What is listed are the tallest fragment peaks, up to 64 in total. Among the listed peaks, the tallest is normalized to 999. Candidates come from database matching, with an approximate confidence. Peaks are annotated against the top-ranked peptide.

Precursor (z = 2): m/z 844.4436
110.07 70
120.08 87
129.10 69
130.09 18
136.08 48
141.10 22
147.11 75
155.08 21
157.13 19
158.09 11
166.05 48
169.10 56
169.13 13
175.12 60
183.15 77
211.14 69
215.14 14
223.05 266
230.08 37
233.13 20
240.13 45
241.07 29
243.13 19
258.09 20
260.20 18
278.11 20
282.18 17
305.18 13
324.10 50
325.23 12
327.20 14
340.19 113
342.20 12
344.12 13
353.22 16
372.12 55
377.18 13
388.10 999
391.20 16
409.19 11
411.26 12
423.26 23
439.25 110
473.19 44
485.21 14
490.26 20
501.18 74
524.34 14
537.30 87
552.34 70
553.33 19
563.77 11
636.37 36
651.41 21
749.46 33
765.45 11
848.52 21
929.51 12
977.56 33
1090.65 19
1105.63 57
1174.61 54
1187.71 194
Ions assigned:
mz,ion
147.11,y1 +K
260.20,y2 +I
423.26,y3 +Y
537.30,y4 +N
636.37,y5 +V
749.46,y6 +L
848.52,y7 +V
977.56,y8 +E
1090.65,y9 +L
1187.71,y10 +P
241.07,b2 +C[+39.9949]P
388.10,b3 +M[+15.9949]
501.18,b4 +L
129.10,y1-H2O
130.09,y1-NH3
223.05,b2-H2O
324.10,b3-CH4SO
473.19,a4
183.15,internal LP-CO
211.14,internal LP
215.14,internal LE-CO
243.13,internal LE
278.11,internal NY
327.20,internal LVN
340.19,internal PLE
342.20,internal LEV
377.18,internal VNY
391.20,internal NYI
439.25,internal PLEV
490.26,internal LVNY
552.34,internal PLEVL
651.41,internal PLEVLV
136.08,imm. Y
Call: C[+39.9949]PM[+15.9949]LPLEVLVNYIK (confidence 75%)
Measured neutral mass: 1686.873 Da

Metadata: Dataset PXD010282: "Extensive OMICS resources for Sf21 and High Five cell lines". Organisms in this study: Spodoptera frugiperda and Trichoplusia ni. The proteins were cleaved with trypsin. These are deconvoluted peaks, so an ion of higher charge, the precursor included, can appear at its 1+ m/z.